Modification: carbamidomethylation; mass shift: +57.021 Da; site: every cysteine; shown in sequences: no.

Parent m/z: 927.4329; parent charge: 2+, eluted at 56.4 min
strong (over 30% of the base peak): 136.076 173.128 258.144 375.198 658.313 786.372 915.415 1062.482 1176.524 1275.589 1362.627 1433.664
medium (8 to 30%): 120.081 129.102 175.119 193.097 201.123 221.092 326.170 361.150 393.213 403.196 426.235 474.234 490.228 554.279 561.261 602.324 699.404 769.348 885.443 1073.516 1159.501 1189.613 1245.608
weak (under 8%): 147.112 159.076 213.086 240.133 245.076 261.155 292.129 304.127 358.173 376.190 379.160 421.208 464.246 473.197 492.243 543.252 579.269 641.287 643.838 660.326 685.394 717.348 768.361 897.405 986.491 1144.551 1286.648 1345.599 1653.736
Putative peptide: SLGYASVNFEQPADAER
Confidence: 99%
Other candidates: nothing close
Chemical formula: C80H120N22O29 | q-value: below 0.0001
Labelled peaks:
m/z 120.081: imm. F
m/z 136.076: imm. Y
m/z 159.076: AS internal
m/z 173.128: a2+
m/z 175.119: y1+
m/z 193.097: GY-CO internal
m/z 201.123: b2+
m/z 221.092: GY internal
m/z 240.133: b3-H2O+
m/z 258.144: b3+
m/z 292.129: GYA internal
m/z 358.173: y3-NH3+
m/z 375.198: y3+
m/z 379.160: GYAS internal
m/z 393.213: a4+
m/z 403.196: b4-H2O+
m/z 421.208: b4+
m/z 464.246: a5+
m/z 473.197: y4-NH3+
m/z 474.234: b5-H2O+
m/z 490.228: y4+
m/z 492.243: b5+
m/z 543.252: y5-H2O+
m/z 561.261: y5+
m/z 641.287: y6-NH3+
m/z 658.313: y6+
m/z 768.361: y7-H2O+
m/z 769.348: y7-NH3+
m/z 786.372: y7+
m/z 897.405: y8-H2O+
m/z 915.415: y8+
m/z 1062.482: y9+
m/z 1159.501: y10-NH3+
m/z 1176.524: y10+
m/z 1275.589: y11+
m/z 1345.599: y12-NH3+
m/z 1362.627: y12+
m/z 1433.664: y13+
m/z 1653.736: y15+
Further peaks fit a co-eluting peptide: SMDEFTASTPADLGEAGR (2+), giving y6+ 602.324, y7+ 717.348, y9+ 885.443, y10+ 986.491, y11+ 1073.516, y12+ 1144.551, y13+ 1245.608

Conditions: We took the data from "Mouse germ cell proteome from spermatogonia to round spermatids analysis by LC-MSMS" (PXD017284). Organism: Mus musculus. Experimental condition: material: male germ cells; time: round spermatids; fraction: fraction 1. The proteins underwent trypsin digestion. The measurements used Q Exactive HF as the mass spectrometer and HCD for fragmentation.